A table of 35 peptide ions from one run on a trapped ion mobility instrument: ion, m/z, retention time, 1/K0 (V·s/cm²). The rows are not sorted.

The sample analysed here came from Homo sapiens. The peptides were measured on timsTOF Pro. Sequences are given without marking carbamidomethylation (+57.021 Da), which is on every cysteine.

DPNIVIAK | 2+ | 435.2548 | 37.7 min | 0.791
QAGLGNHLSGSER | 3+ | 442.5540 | 20.0 min | 0.799
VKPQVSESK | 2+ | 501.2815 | 1.1 min | 0.818
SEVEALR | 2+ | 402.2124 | 23.0 min | 0.768
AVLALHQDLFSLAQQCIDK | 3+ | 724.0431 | 80.4 min | 0.970
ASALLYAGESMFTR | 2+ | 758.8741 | 72.6 min | 1.032
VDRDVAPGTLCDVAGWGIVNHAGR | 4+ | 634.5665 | 64.1 min | 0.910
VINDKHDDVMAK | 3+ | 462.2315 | 17.8 min | 0.780
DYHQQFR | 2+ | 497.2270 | 17.9 min | 0.841
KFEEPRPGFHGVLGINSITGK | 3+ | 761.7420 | 54.8 min | 0.918
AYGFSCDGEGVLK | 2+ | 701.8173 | 52.1 min | 0.993
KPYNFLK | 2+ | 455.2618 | 27.3 min | 0.822
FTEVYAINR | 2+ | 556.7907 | 44.1 min | 0.872
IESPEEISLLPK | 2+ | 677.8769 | 65.7 min | 0.970
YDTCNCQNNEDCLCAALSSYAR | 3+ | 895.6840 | 65.4 min | 1.047
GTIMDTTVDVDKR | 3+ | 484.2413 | 40.2 min | 0.781
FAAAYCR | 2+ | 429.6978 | 25.0 min | 0.778
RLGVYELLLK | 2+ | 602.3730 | 63.8 min | 0.932
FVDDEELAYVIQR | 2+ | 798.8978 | 72.5 min | 1.052
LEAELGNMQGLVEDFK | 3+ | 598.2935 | 83.4 min | 0.850
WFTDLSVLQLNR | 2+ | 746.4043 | 89.0 min | 1.004
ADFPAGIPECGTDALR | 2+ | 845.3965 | 63.0 min | 1.067
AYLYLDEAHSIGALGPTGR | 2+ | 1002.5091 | 66.6 min | 1.209
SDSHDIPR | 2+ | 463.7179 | 9.1 min | 0.797
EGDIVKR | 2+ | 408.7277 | 1.8 min | 0.758
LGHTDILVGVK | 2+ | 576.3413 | 41.3 min | 0.897
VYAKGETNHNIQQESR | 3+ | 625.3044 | 40.9 min | 0.818
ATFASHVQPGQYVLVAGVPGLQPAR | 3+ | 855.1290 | 74.1 min | 1.132
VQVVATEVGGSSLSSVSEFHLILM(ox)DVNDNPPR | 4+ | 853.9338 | 90.2 min | 1.084
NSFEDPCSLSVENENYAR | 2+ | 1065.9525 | 54.8 min | 1.167
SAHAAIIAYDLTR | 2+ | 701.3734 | 47.1 min | 0.982
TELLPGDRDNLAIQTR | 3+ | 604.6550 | 51.2 min | 0.842
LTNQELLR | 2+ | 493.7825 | 33.7 min | 0.845
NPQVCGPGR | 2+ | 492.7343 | 17.3 min | 0.800
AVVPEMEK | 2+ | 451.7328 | 31.8 min | 0.786